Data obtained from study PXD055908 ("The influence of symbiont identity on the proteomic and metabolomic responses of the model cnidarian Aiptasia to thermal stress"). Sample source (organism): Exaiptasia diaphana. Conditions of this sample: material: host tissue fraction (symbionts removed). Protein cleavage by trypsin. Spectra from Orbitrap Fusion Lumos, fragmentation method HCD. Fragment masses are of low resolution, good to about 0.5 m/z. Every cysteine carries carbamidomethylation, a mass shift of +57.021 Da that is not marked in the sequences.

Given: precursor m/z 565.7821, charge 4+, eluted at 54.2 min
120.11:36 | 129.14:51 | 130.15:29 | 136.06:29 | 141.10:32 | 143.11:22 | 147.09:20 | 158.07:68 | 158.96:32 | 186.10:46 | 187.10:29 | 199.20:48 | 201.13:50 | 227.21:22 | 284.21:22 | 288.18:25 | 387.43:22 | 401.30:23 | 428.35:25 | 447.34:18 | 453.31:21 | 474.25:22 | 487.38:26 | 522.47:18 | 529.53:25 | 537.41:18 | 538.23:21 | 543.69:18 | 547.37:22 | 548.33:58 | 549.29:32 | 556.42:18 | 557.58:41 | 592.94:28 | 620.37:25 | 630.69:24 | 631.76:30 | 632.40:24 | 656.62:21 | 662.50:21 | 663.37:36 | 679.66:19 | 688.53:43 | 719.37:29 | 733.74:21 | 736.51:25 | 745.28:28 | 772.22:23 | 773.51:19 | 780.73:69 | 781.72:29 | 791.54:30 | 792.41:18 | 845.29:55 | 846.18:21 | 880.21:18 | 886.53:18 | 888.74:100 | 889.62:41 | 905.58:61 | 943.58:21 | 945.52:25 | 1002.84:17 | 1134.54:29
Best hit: NAADLSEALLKDDLQDTYHK
Confidence: 0.99
Formula: C97H154N26O36
Precursor mass error: -1.2 ppm
Cleavages seen: 16 of 19
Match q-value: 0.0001
From protein: Heme-binding protein 2 (A0A913Y2G7)
Residues: 158-177
Taxon: Exaiptasia diaphana
Precursor neutral mass: 2259.099 Da
Order taken from the database: N1-A2, D12-L14
Peak identities:
ion	m/z
y1	147.09
y2	284.21
y3	447.34
y4	548.33
y5	663.37
y6	791.54
y9	1134.54
y10(2+)	631.76
y11(2+)	688.53
y12(2+)	745.28
y13(2+)	780.73
y14(2+)	845.29
y15(2+)	888.74
y15(3+)	592.94
y16(3+)	630.69
y17(2+)	1002.84
b2	186.10
y7-H2O	886.53
a2	158.07
y1-H2O or b3(2+)	129.14
b8 or y13-NH3(2+)	772.22
immonium Y	136.06
y6 13C	792.41